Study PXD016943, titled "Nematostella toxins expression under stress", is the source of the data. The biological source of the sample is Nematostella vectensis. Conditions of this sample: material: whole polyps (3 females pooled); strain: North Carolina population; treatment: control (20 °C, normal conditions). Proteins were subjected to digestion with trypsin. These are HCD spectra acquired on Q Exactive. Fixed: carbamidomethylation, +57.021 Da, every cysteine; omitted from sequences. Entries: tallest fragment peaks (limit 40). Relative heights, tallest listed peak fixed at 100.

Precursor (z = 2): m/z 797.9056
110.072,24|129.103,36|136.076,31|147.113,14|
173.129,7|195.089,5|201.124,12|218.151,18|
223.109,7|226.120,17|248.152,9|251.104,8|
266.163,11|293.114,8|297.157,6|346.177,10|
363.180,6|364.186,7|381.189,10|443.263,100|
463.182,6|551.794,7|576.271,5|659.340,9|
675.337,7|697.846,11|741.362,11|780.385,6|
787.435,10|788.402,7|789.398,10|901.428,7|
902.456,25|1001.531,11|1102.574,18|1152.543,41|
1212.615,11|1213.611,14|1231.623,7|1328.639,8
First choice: ISYETVDKTDPQAK
Reliability: almost certain
Other possibilities: nothing close
Modifications: none | Elemental formula: C69H111N17O26 | Calculated monoisotopic mass: 1593.7886 Da | Precursor error: +5.0 ppm | Share of listed intensity explained: 81% | Cleavages seen: 11 of 13 | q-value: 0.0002 | Source protein: Septin-type G domain-containing protein (NEMVEDRAFT_v1g240575, A7RTI7) | Species: Nematostella vectensis
Matched peaks: 443.263 is y4 | 1152.543 is b10 | 129.103 is y1-H2O | 136.076 is immonium Y | 902.456 is y8 | 218.151 is y2 | 1102.574 is y10 | 226.120 is int(PQ) | 1213.611 is y11-H2O | 147.113 is y1 | 201.124 is b2 | 1001.531 is y9 | 697.846 is y12(2+) | 741.362 is y13(2+) | 789.398 is parent-NH3(2+) | 346.177 is b3-H2O | 787.435 is y7 | 659.340 is y6 | 293.114 is int(YE) | 251.104 is int(SY) | 364.186 is b3 | 551.794 is y10(2+) | 223.109 is int(SY-CO) | 675.337 is b6-H2O | 173.129 is a2 | 1231.623 is y11 | 297.157 is int(PQA) | 576.271 is b5-H2O